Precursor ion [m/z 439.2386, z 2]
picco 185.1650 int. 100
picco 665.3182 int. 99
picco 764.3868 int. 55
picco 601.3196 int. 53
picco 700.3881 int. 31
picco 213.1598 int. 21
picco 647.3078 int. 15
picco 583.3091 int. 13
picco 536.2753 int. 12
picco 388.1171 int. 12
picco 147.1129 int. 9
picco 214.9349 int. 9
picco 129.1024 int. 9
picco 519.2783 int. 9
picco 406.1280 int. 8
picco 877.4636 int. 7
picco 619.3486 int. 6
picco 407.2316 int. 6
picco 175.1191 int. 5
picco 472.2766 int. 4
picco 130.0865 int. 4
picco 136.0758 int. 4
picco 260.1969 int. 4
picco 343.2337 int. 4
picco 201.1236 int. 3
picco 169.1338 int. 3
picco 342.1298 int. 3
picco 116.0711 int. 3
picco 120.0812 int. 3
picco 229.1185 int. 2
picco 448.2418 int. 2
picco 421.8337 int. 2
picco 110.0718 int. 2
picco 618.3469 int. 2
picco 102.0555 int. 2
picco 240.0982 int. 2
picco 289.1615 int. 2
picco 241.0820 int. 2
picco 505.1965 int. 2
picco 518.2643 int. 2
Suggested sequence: IVEEM[Oxidation]LK (99%)
Modifications: oxidation on M5; Elemental formula: C38H68N8O13S; Monoisotopic mass: 876.4627 Da; Mass error: -0.0 ppm; Cleavages seen: 6 of 6; Taxon: Homo sapiens; Measured neutral mass: 876.463 Da; Stretches of unproven order: none
Annotated peaks:
ion	m/z
y1 +K	147.1129
y2 +L	260.1969
y3 +M[Oxidation]	407.2316
y4 +E	536.2753
y5 +E	665.3182
y6 +V	764.3868
b2 +IV	213.1598
y1-H2O	129.1024
y1-NH3	130.0865
y3-CH4SO	343.2337
y4-CH4SO	472.2766
y4-H2O	518.2643
y5-CH4SO	601.3196
y5-H2O	647.3078
y6-CH4SO	700.3881
a2	185.1650
int(VE-CO)	201.1236
int(VE)	229.1185
int(EEM[Oxidation]-H2O)	388.1171
int(EEM[Oxidation])	406.1280
int(VEEM[Oxidation])	505.1965
immonium E	102.0555

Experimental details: Origin (species): Homo sapiens. Sample conditions: strain: HEK293; material: cell lysate pull-down (bound fraction); extract: nanotrap immunoprecipitation. Proteolysis: trypsin. The instrument was Q Exactive HF. Fragments with a clear isotope pattern were recalculated as singly charged ions.